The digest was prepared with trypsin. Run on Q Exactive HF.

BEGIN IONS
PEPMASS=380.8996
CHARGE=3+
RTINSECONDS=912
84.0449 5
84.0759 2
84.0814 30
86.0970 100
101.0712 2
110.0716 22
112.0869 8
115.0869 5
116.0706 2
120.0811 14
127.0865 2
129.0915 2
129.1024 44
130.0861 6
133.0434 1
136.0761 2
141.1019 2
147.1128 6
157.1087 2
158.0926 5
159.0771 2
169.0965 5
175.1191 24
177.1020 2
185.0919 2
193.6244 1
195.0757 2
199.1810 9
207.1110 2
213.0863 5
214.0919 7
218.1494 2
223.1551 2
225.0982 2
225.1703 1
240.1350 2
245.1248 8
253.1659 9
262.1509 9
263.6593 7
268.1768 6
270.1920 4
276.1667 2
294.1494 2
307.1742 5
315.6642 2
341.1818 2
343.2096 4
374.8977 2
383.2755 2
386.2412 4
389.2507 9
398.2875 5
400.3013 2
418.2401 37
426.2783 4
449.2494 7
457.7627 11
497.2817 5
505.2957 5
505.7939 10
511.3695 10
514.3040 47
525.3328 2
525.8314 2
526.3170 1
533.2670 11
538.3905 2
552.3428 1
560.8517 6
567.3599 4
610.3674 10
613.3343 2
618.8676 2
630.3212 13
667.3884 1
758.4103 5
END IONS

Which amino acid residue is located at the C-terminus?
Arginine [R].

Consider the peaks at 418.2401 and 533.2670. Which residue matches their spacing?
A difference of 115.0269 is observed; it matches aspartate (D), residue mass 115.0269.

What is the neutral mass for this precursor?
1139.677 Da = 3 × (m/z − 1.00728).

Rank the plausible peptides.
ILRKPDGVSR
ID confidence: 99%

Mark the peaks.
84.0814,immonium K-NH3
86.0970,immonium L/I
112.0869,immonium R-NH3
157.1087,y1-H2O
158.0926,y1-NH3
175.1191,y1
185.0919,int(PD-CO)
199.1810,a2
213.0863,int(PD)
245.1248,y2-NH3
262.1509,y2
270.1920,int(LR)
315.6642,y6(2+)
341.1818,int(KPD)
343.2096,y3-H2O
374.8977,p-H2O(3+)
383.2755,b3
398.2875,int(LRK)
418.2401,y4
449.2494,y8-NH3(2+)
457.7627,y8(2+)
497.2817,int(RKPD)
505.2957,y9-H2O(2+)
505.7939,y9-NH3(2+)
511.3695,b4
514.3040,y9(2+)
533.2670,y5
630.3212,y6
758.4103,y7

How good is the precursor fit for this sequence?
The calculated m/z equals 380.8998; accordingly, the error equals -0.5 ppm.

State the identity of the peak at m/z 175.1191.
The ion at m/z 175.1191 is y1, corresponding to the last residue (R), charge 1+.

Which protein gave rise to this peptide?
RRM domain-containing protein (DPMN_063662, A0A9D4CAY4), residues 150 to 159.

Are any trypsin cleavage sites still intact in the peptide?
The chain stayed uncut after R3, which makes 1.